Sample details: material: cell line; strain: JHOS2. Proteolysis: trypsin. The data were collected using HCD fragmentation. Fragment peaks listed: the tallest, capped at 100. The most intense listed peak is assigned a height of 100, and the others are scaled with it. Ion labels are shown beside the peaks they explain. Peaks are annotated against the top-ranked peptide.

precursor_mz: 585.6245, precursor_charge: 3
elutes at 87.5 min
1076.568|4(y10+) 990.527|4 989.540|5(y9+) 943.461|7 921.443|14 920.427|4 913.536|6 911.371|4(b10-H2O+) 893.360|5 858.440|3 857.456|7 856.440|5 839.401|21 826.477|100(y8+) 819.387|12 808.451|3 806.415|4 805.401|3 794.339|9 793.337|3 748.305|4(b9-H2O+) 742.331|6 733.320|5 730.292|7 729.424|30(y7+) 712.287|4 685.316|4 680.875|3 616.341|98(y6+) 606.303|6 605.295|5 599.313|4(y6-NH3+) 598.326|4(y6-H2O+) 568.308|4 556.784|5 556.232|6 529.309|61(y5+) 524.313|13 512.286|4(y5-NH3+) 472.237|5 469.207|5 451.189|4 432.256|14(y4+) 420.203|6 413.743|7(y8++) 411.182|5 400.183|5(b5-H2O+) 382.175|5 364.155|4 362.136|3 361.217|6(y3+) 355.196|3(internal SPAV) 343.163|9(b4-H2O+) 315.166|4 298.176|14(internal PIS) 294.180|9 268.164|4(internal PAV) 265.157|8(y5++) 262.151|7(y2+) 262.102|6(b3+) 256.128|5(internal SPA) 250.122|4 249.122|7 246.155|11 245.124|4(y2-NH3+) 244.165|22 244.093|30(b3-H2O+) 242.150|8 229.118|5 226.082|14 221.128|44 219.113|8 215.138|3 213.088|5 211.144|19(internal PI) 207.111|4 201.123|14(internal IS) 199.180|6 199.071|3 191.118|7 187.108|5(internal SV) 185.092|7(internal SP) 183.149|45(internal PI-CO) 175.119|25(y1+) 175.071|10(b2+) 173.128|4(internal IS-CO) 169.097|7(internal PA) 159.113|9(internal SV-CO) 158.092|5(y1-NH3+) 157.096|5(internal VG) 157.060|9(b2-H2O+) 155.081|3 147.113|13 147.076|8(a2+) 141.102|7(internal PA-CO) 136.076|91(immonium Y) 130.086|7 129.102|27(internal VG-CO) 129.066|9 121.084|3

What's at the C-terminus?
Arginine (R).

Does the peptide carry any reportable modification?
No reportable modification.

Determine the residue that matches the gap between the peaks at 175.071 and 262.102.
For a gap of 87.031, the match is serine (S), with residue mass 87.032.

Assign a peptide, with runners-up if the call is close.
SSSVGSSSSYPISPAVSR
Certainty: 0.99
Alternative assignments: none

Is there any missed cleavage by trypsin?
No, none.